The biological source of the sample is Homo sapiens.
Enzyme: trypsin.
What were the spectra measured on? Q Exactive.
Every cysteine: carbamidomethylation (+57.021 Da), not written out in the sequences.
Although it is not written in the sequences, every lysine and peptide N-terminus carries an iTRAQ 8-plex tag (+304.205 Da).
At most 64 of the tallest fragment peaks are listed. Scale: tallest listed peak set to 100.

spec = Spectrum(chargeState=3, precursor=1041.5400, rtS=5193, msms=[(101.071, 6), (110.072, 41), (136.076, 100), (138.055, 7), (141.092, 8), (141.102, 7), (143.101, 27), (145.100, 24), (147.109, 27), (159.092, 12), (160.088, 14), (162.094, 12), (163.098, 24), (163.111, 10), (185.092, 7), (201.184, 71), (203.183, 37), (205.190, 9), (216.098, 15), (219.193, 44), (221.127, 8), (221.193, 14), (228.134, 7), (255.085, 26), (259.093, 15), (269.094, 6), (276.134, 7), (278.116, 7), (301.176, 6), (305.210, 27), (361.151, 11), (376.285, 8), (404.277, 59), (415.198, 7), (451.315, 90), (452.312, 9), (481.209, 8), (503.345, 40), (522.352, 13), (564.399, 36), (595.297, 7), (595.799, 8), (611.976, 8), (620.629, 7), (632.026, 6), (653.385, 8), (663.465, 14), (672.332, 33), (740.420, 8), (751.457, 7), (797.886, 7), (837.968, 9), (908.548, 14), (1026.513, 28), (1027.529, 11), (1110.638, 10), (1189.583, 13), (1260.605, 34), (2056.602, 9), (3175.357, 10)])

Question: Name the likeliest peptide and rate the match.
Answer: VVTFCDYAYNTFQVTTGGMVLK
Certainty: almost certain, 99%

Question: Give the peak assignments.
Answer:
| m/z | ion |
|---|---|
| 451.315 | y1 |
| 564.399 | y2 |
| 663.465 | y3 |
| 908.548 | y6 |
| 1110.638 | y8 |
| 404.277 | b1 |
| 503.345 | b2 |
| 751.457 | b4 |
| 1026.513 | b6 |
| 1189.583 | b7 |
| 1260.605 | b8 |
| 376.285 | a1 |
| 101.071 | immonium Q |
| 136.076 | immonium Y |
| 305.210 | whole tag |

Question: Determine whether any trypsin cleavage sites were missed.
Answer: Missed sites: 0.

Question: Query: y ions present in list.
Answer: y1, y2, y3, y6 and y8.

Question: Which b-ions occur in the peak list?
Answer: b1, b2, b4, b6, b7 and b8.

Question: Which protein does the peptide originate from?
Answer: Complement C1q subcomponent subunit B (C1QB, P02746), residues 194 to 215.